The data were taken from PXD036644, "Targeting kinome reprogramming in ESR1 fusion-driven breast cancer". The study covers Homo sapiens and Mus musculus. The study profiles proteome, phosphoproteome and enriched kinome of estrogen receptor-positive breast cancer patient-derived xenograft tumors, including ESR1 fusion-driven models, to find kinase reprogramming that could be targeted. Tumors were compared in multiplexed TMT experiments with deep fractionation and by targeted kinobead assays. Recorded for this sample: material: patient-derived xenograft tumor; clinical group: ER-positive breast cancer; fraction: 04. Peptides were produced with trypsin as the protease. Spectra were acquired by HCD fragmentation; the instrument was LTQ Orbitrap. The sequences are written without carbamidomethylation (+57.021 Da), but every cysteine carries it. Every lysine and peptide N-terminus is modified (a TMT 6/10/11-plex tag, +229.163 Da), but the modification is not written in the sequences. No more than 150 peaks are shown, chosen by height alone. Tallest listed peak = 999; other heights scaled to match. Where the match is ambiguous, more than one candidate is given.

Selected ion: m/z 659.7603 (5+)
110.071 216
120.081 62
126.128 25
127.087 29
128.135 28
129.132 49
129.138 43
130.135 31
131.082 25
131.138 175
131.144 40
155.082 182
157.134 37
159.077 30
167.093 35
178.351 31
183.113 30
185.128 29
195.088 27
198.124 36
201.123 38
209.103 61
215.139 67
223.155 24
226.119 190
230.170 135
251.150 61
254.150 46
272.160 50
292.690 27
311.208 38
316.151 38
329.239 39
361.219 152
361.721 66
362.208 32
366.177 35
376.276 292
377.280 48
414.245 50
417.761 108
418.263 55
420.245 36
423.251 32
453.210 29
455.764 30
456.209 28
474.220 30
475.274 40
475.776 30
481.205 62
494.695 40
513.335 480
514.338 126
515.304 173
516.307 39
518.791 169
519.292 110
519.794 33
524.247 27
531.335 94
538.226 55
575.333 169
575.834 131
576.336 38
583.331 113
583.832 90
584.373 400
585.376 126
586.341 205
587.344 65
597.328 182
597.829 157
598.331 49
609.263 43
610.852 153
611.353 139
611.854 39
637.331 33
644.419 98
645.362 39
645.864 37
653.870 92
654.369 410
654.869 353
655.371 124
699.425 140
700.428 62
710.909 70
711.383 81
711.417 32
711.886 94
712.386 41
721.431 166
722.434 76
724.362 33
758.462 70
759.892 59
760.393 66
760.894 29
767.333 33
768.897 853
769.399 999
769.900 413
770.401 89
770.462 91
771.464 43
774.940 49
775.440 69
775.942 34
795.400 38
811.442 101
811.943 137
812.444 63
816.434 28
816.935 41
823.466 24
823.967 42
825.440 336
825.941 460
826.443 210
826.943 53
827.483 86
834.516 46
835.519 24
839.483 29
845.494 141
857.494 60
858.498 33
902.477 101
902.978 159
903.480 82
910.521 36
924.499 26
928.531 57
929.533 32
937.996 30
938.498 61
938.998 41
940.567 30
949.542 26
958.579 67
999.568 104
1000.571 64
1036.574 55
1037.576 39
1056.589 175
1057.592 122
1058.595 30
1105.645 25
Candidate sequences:
1) VADALASAAGHLDDLPGALSALSDLHAHK: 99%
Modifications: only the fixed ones
Molecular formula: C139[13C]8H238N38[15N]2O45
Precursor mass error: -3.7 ppm
Cleavages seen: 27 of 28
Order taken from the database: A2-D3
Ion assignments:
mz,ion
376.28,y1
513.34,y2
584.37,y3
292.69,y3++
721.43,y4
361.22,y4++
834.52,y5
417.76,y5++
949.54,y6
475.27,y6++
1036.57,y7
518.79,y7++
575.33,y8++
610.85,y9++
654.37,y10++
710.91,y11++
774.94,y13++
823.47,y14++
329.24,b1
515.30,b3
586.34,b4
699.43,b5
770.46,b6
857.49,b7
928.53,b8
999.57,b9
1056.59,b10
597.33,b11++
653.87,b12++
711.38,b13++
768.90,b14++
825.44,b15++
902.48,b17++
938.00,b18++
645.36,y10-H2O++
839.48,b7-H2O
910.52,b8-H2O
759.89,b14-H2O++
816.43,b15-H2O++
127.09,int(PG-CO)
131.08,int(AS-CO)
155.08,int(PG)
157.13,int(AL-CO)
159.08,int(AS)
167.09,int(GH-CO)
183.11,int(LS-H2O)
185.13,int(AL)
195.09,int(GH)
201.12,int(LS)
209.10,int(HA)
223.16,int(HL-CO)
226.12,int(PGA)
251.15,int(HL)
254.15,int(LAS-H2O)
272.16,int(LAS)
316.15,int(LSD)
366.18,int(HLD)
453.21,int(SDLH)
481.21,int(HLDD)
110.07,immonium H
230.17,intact tag
126.13,reporter ion
128.14,reporter ion
129.13,reporter ion
129.14,reporter ion
130.14,reporter ion
131.14,reporter ion
131.14,reporter ion
361.72,y4++ iso1
377.28,y1 iso1
418.26,y5++ iso1
475.78,y6++ iso1
514.34,y2 iso1
516.31,b3 iso1
519.29,y7++ iso1
519.79,y7++ iso2
575.83,y8++ iso1
576.34,y8++ iso2
585.38,y3 iso1
587.34,b4 iso1
597.83,b11++ iso1
598.33,b11++ iso2
611.35,y9++ iso1
611.85,y9++ iso2
645.86,y10-H2O++ iso1
654.87,y10++ iso1
655.37,y10++ iso2
700.43,b5 iso1
711.42,y11++ iso1
711.89,b13++ iso1
712.39,b13++ iso2
722.43,y4 iso1
760.39,b14-H2O++ iso1
760.89,b14-H2O++ iso2
769.40,b14++ iso1
769.90,b14++ iso2
770.40,b14++ iso3
771.46,b6 iso1
775.44,y13++ iso1
775.94,y13++ iso2
816.94,b15-H2O++ iso1
823.97,y14++ iso1
825.94,b15++ iso1
826.44,b15++ iso2
826.94,b15++ iso3
835.52,y5 iso1
858.50,b7 iso1
902.98,b17++ iso1
903.48,b17++ iso2
929.53,b8 iso1
938.50,b18++ iso1
939.00,b18++ iso2
1000.57,b9 iso1
1037.58,y7 iso1
1057.59,b10 iso1
1058.60,b10 iso2